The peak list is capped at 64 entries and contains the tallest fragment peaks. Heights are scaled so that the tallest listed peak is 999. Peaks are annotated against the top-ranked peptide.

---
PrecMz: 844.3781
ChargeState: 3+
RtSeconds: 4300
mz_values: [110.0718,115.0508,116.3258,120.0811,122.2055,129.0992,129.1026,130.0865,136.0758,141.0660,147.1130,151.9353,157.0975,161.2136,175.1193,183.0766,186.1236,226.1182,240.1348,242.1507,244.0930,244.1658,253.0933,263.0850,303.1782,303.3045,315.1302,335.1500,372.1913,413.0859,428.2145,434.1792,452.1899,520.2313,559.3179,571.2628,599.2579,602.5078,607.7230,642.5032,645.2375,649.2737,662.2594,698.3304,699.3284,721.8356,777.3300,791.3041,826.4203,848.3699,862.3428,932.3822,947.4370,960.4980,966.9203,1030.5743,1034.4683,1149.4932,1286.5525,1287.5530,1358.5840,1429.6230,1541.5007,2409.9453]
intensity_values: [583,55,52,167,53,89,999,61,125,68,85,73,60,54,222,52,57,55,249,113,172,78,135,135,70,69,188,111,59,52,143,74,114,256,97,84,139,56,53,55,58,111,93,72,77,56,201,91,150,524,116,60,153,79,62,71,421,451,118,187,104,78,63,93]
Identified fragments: {"110.0718": "H immonium", "120.0811": "F immonium", "175.1193": "y1", "226.1182": "internal KN(-17.03)", "242.1507": "internal IQ", "253.0933": "internal HD", "315.1302": "internal QEG", "335.1500": "y2", "428.2145": "internal VAQE", "520.2313": "y4", "645.2375": "b5-NH3", "649.2737": "y5", "662.2594": "b5", "777.3300": "y6", "791.3041": "b6", "848.3699": "y7", "862.3428": "b7", "947.4370": "y8", "1034.4683": "y9", "1149.4932": "y10", "1286.5525": "y11"}
Top hit: C(+57.02)FEKN(-17.03)EAIQAAHDSVAQEGQC(+57.02)R
Conf.: 0.65
Precursor neutral mass: 2530.112 Da

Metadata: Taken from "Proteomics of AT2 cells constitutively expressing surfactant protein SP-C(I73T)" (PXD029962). Organism(s): Mus musculus. Recorded for this sample: strain: C57BL/6J; material: isolated lung alveolar type 2 cells; genotype: wild type (WT/CreERT). Cleavage enzyme: trypsin. For these measurements the instrument was Q Exactive HF and fragmentation was done by HCD.